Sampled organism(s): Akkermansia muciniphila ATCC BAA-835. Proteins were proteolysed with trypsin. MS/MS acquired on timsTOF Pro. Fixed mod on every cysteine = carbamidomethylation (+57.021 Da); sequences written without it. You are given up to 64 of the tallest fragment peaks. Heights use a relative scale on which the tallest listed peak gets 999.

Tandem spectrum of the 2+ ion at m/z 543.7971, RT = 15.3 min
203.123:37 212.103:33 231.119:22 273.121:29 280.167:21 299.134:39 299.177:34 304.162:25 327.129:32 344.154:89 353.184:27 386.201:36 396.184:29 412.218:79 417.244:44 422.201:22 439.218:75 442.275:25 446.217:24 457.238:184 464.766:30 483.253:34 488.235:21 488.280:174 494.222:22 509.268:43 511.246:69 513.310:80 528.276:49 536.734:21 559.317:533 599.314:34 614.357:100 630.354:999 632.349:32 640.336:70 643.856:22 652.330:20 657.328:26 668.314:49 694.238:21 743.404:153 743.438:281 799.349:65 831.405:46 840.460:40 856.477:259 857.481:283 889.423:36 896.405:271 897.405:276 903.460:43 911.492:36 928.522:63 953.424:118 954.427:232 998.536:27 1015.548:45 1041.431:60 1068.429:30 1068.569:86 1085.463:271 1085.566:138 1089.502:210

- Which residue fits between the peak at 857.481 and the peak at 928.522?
  Gap: 71.041 | Match: alanine (A) | Residue mass: 71.037

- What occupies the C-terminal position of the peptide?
  Arginine, R.

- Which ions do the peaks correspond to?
  - 304.162: y2 +ER
- 417.244: y3 +L
- 488.280: y4 +A
- 559.317: y5 +A
- 630.354: y6 +A
- 743.438: y7 +L
- 857.481: y8 +N
- 928.522: y9 +A
- 464.766: y9 2+
- 1015.548: y10 +S
- 344.154: b4
- 457.238: b5 +L
- 528.276: b6 +A
- 599.314: b7 +A
- 840.460: y8-NH3
- 911.492: y9-NH3
- 212.103: b3-H2O
- 327.129: b4-NH3
- 511.246: b6-NH3
- 386.201: int(SANL)

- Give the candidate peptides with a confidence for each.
  ASANLAAALER
Probability: 0.99

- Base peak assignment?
  At m/z 630.354 the ion is y6, which denotes the last 6 residues (AAALER), charge 1+.